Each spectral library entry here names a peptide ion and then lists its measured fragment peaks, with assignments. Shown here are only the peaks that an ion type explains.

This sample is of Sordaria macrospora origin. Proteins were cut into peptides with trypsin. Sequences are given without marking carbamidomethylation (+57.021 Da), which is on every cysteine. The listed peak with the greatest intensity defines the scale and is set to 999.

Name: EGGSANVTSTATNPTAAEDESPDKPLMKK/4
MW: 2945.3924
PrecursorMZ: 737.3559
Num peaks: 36
214.119 13 internal-NV
216.098 32 a_3
275.207 39 y_2
313.113 58 b_4-H2O
341.182 39 internal-PDK
384.151 37 b_5-H2O
406.247 13 y_3
498.195 48 b_6-H2O
499.182 40 b_6-NH3
516.202 21 b_6
522.297 14 y_9++
585.251 14 internal-PTAAED
597.263 152 b_7-H2O
598.253 75 b_7-NH3
615.270 47 b_7
616.384 102 y_5
644.333 14 y_11++
698.312 50 b_8-H2O
699.297 13 b_8-NH3
716.325 18 b_8
830.406 50 y_15++
956.555 78 y_8
977.465 16 y_18-H2O++
986.478 22 y_18++
1043.577 57 y_9
1116.048 17 y_21++
1172.617 42 y_10
1287.649 42 y_11
1416.684 37 y_12
1487.735 128 y_13
1558.774 139 y_14
1738.852 142 y_16-H2O
1756.875 999 y_16
1870.901 153 y_17
2042.990 50 y_19
2144.048 53 y_20
Confidence: almost certain, 99%